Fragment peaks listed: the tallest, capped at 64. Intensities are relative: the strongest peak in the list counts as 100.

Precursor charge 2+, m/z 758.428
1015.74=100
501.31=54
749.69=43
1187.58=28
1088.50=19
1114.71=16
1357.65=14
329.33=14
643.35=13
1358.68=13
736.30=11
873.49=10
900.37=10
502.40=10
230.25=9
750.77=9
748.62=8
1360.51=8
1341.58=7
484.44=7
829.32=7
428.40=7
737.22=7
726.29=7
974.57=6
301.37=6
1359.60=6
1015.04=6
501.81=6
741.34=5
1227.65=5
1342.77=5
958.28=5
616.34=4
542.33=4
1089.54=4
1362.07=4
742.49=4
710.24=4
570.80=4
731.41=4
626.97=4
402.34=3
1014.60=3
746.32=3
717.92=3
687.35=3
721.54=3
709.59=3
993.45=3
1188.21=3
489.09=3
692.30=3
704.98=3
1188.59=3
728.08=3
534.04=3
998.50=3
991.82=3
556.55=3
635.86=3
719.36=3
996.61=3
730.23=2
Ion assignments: 402.34 y3 +LNR | 501.31 y4 +V | 616.34 y5 +D | 687.35 y6 +A | 873.49 y7 +W | 974.57 y8 +T | 1088.50 y9 +N | 1187.58 y10 +V | 329.33 b1 +[TMT6plex]-V | 428.40 b2 +V | 542.33 b3 +N | 643.35 b4 +T | 829.32 b5 +W | 900.37 b6 +A | 1015.74 b7 +D | 1114.71 b8 +V | 1227.65 b9 +L | 1341.58 b10 +N | 998.50 b7-NH3 | 301.37 a1 | 749.69 precursor-H2O(2+) | 1089.54 y9 M+1 | 1342.77 b10 M+1
Best candidate: [TMT6plex]-VVNTWADVLNR (prob. 99%)
Calculated mass: 1514.8408 Da
Matched intensity: 64%
Bond coverage: 10 of 10

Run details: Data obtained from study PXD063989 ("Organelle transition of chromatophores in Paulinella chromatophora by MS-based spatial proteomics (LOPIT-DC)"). Origin (species): Paulinella chromatophora. Conditions of this sample: material: cells; channels: 10 differential centrifugation fractions plus whole cell lysate. For digestion, trypsin was used. The fragmentation method was CID, and the measurements were made on Orbitrap Fusion Lumos. Fragment masses are of low resolution, good to about 0.5 m/z.